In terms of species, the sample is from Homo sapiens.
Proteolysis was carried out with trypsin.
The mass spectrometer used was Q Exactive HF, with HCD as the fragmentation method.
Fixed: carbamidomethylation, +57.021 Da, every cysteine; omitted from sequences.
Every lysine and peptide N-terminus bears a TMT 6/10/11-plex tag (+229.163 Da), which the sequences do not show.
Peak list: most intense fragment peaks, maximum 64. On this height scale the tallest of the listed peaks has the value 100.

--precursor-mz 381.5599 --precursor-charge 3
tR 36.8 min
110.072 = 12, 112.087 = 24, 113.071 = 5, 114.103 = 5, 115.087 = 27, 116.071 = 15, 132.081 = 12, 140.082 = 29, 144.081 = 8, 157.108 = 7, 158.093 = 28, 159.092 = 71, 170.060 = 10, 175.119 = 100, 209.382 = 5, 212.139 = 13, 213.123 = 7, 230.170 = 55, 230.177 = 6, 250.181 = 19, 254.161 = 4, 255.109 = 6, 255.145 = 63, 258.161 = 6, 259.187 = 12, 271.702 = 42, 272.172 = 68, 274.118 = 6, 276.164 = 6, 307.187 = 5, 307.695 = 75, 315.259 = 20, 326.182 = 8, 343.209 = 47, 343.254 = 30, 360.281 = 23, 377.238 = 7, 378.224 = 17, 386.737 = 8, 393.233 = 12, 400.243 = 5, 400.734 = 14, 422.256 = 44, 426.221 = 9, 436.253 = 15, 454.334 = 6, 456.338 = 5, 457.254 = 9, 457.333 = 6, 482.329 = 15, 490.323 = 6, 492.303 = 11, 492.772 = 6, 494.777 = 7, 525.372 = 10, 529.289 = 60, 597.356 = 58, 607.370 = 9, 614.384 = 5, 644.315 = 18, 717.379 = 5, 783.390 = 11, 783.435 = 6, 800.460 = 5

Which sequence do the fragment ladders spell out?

Charge 3+ and m/z 381.5599 put the neutral mass of the precursor at 1141.658 Da.

y series, read from the C-terminus, starting from water plus a proton (19.018):
y1 175.119: +156.101 = R
y2 272.172: +97.053 = P
y3 343.209: +71.037 = A
y4 529.289: +186.080 = W
y5 644.315: +115.026 = D
Last y ion to whole peptide (MH+): 498.35 = tentatively L/I + R, after taking off the terminal +229.16, order unknown

b ladder from the N-terminus, baseline proton = 1.007:
b1 343.254: +342.247 = L/I with the terminal +229.16
b3 614.384: +271.130 = tentatively D + R, order unknown
b4 800.460: +186.076 = W
Spacing between the final b ion and MH+ minus water: 324.19 = an unresolved gap

From b 343.254, y 644.315 and the neutral mass: 156.10 = R

Peptide match LRDWAPR; calc. mass 1141.656 Da. The masses do not tell L from I, so that choice is not read from the ladders.

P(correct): 0.99
Peak annotations:
mz,ion
112.087,imm. R-NH3
157.108,y1-H2O
158.093,y1-NH3
159.092,imm. W
175.119,y1
230.170,whole tag
250.181,b2++
254.161,y2-H2O
255.145,y2-NH3
272.172,y2
307.695,b3++
315.259,a1
326.182,y3-NH3
343.209,y3
343.254,b1
400.734,b4++
436.253,b5++
482.329,b2-NH3
529.289,y4
597.356,b3-NH3
614.384,b3
644.315,y5
783.390,y6-NH3
783.435,b4-NH3
800.460,b4